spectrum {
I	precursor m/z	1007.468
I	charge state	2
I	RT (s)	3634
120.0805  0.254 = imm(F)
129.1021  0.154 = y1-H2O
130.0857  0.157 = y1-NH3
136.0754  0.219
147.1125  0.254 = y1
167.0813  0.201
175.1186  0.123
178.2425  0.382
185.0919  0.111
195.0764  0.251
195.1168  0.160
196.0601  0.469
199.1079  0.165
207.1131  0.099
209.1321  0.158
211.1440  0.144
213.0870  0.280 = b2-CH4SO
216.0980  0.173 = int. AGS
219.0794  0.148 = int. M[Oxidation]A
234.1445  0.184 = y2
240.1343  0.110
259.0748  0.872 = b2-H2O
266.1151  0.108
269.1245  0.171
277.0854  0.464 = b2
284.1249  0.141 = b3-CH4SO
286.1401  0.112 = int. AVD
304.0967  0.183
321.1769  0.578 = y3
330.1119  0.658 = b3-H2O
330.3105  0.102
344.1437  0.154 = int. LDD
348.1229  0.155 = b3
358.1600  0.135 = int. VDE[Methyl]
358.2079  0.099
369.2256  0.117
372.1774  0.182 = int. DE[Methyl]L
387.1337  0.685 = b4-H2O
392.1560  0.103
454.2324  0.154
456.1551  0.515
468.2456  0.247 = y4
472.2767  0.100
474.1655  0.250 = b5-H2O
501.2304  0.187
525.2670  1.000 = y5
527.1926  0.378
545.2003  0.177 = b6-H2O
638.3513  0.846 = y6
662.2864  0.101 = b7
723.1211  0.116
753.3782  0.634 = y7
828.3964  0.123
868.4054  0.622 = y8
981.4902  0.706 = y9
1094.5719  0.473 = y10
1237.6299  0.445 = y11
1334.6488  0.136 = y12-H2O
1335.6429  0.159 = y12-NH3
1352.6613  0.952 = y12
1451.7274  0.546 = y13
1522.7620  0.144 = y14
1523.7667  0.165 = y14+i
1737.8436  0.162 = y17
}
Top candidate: EM[Oxidation]AGSAVDE[Methyl]LLDDLGFSSK (90%)
Share of listed intensity explained: 73%; Bonds covered: 16 of 18; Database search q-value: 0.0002; Precursor neutral mass: 2012.921 Da; Residues the ladder does not order: E1-M2, G4-S5

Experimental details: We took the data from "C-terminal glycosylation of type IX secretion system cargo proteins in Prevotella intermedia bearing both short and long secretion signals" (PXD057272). The sample was taken from Prevotella intermedia ATCC 25611 = DSM 20706. The digesting enzyme was trypsin. The instrument in this experiment was Orbitrap Fusion Lumos.